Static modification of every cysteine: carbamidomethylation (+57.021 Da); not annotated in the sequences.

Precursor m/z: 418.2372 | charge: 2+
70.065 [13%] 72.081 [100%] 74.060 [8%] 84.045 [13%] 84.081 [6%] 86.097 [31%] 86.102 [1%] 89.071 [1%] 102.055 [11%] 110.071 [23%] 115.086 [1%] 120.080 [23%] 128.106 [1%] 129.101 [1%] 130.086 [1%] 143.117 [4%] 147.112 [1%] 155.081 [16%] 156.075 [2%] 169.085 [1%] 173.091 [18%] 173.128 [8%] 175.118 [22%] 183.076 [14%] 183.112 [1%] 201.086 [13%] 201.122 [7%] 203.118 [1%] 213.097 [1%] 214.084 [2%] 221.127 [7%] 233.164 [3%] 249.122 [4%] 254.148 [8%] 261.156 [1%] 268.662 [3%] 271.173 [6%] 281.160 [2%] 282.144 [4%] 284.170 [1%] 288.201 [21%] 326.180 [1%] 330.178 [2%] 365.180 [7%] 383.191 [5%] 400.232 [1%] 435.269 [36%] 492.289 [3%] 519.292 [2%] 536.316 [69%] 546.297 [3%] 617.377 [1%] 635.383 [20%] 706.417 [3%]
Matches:
1. EAVTFLR	99%
Modified residues: none
Elemental formula: C38H62N10O11
Calculated monoisotopic mass: 834.4600 Da
Error: -0.1 ppm
Bonds covered: 6 of 6
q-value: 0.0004
Source protein: Dihydrolipoyllysine-residue succinyltransferase component of 2-oxoglutarate dehydrogenase complex, mitochondrial (Dlst, Q9D2G2)
Position in protein: 432-438
Protein's organism: Mus musculus
Stretches of unproven order: none
Assignments: immonium V = 72.081, y4 = 536.316, y3 = 435.269, immonium L/I = 86.097, immonium F = 120.080, y1 = 175.118, y2 = 288.201, y5 = 635.383, a2 = 173.091, b2-18 = 183.076, b2 = 201.086, immonium E-18 = 84.045, a1 = 102.055, int(VT-28) = 173.128, immonium T = 74.060, int(TF-28) = 221.127, int(VT) = 201.122, y2-17 = 271.173, b4-18 = 383.191, int(TF) = 249.122, b3-18 = 282.144, int(FL-28) = 233.164, y6 = 706.417, y4(2+) = 268.662, y4-17 = 519.292, int(FL) = 261.156, int(VT-18) = 183.112, y5-18 = 617.377

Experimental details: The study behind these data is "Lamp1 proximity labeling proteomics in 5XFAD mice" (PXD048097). The biological source of the sample is Mus musculus. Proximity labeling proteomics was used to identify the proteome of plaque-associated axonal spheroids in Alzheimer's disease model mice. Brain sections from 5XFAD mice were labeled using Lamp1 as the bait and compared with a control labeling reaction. Proteins were cut into peptides with trypsin. Instrument = Q Exactive; fragmentation = HCD.